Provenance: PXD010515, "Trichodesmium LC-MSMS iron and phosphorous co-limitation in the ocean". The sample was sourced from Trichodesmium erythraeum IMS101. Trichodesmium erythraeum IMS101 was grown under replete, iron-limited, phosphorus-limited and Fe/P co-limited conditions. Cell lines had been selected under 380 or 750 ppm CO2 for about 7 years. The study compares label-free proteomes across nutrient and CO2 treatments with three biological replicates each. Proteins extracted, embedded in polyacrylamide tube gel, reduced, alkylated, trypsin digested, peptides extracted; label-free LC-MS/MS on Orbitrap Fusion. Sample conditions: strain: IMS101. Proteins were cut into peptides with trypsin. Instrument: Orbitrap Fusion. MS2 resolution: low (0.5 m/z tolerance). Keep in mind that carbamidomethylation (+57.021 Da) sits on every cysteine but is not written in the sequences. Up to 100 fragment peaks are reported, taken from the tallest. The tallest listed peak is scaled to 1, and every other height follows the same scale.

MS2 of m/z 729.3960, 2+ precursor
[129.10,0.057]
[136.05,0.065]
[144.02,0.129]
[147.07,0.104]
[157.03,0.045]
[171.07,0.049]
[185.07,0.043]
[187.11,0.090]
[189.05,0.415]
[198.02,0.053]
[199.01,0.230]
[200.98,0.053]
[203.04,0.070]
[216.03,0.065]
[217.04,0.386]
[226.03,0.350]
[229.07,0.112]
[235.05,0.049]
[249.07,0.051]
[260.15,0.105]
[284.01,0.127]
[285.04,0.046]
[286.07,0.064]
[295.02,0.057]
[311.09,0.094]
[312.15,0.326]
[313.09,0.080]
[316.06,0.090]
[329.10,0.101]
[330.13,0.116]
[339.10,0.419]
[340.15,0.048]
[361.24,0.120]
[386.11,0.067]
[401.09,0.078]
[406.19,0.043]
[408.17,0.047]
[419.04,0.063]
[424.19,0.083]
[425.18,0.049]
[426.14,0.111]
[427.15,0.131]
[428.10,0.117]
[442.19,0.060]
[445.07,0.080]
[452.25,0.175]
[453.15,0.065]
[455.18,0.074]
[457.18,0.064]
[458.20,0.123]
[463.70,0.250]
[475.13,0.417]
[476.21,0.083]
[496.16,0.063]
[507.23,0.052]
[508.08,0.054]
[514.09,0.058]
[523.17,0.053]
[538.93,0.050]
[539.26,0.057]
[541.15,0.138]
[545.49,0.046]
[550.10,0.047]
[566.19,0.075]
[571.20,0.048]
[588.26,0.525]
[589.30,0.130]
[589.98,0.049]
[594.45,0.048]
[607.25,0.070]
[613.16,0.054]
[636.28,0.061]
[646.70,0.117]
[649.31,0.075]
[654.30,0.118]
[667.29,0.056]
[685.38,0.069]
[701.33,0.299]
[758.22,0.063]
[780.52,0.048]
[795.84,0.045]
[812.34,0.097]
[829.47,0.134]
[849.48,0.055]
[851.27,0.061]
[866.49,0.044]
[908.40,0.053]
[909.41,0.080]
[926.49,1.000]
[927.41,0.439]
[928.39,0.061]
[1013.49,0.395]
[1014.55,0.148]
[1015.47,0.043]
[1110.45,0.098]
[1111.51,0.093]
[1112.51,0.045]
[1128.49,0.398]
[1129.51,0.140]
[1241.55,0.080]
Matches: {"DTLDSPQIINTLK": "near certain, 99%"}
Modified residues: none; Formula: C63H108N16O23; Calculated monoisotopic mass: 1456.7773 Da; Precursor mass error: +0.1 ppm; Intensity explained: 58%; Bonds covered: 11 of 12; Protein's organism: Trichodesmium erythraeum; Order not fixed by the main ion series: D1-T2
Fragment matches: 926.49 -> y8, 588.26 -> y5, 927.41 -> y8 M+1, 475.13 -> y4, 189.05 -> a2, 1128.49 -> y10, 1013.49 -> y9, 217.04 -> b2, 312.15 -> b3-H2O, 701.33 -> y6, 463.70 -> y8^2+, 199.01 -> b2-H2O, 1014.55 -> y9 M+1, 1129.51 -> y10 M+1, 829.47 -> y7, 427.15 -> b4-H2O, 589.30 -> y5 M+1, 458.20 -> y4-NH3, 361.24 -> y3, 330.13 -> b3, 260.15 -> y2, 147.07 -> y1, 1110.45 -> y10-H2O, 812.34 -> y7-NH3, 476.21 -> y4 M+1, 1241.55 -> y11, 445.07 -> b4, 909.41 -> y8-NH3, 457.18 -> y4-H2O, 514.09 -> b5-H2O, 129.10 -> y1-H2O, 908.40 -> y8-H2O, 507.23 -> y9^2+, 571.20 -> y5-NH3